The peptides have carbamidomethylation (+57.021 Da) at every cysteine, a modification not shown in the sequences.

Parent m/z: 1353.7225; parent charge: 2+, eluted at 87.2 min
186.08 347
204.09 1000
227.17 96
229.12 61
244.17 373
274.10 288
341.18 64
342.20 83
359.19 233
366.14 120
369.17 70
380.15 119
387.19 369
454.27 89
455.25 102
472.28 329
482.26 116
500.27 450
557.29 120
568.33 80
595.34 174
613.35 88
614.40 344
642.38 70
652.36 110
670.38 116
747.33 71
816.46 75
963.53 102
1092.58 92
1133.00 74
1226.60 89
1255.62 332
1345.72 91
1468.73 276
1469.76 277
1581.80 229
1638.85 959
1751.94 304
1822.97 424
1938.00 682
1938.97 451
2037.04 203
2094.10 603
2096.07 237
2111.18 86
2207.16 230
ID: GTDLLLGVDALGLNVYEFSDRLTPK, very strong, 99%
Theoretical neutral mass: 2705.4276 Da | Bonds covered: 17 of 24 | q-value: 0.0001 | Protein match: FERM domain-containing protein (DPMN_055454, A0A9D4CQT9) | Location: 213-237 | Order taken from the database: G1-D3, N14-V15, S19-D20, R21-T23, P24-K25
Assigned peaks: internal-LL = 227.17, internal-DL = 229.12, y2 = 244.17, b3 = 274.10, internal-DLL = 342.20, a4 = 359.19, b4-H2O = 369.17, b4 = 387.19, a5 = 472.28, b5-H2O = 482.26, b5 = 500.27, b6-H2O = 595.34, b6 = 613.35, y5 = 614.40, a7 = 642.38, b7-H2O = 652.36, b7 = 670.38, y7 = 816.46, y8 = 963.53, y9 = 1092.58, y10 = 1255.62, y12 = 1468.73, y13 = 1581.80, y14 = 1638.85, y15 = 1751.94, y16 = 1822.97, y17 = 1938.00, y18 = 2037.04, y19 = 2094.10, y20 = 2207.16

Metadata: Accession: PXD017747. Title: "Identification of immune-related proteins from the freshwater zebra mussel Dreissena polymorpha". Source organism: Dreissena polymorpha. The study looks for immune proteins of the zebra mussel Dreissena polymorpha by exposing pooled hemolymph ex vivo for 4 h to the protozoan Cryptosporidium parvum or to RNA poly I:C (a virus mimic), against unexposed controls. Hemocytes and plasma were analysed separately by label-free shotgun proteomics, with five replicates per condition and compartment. The protease here was trypsin. Instrument = Q Exactive HF.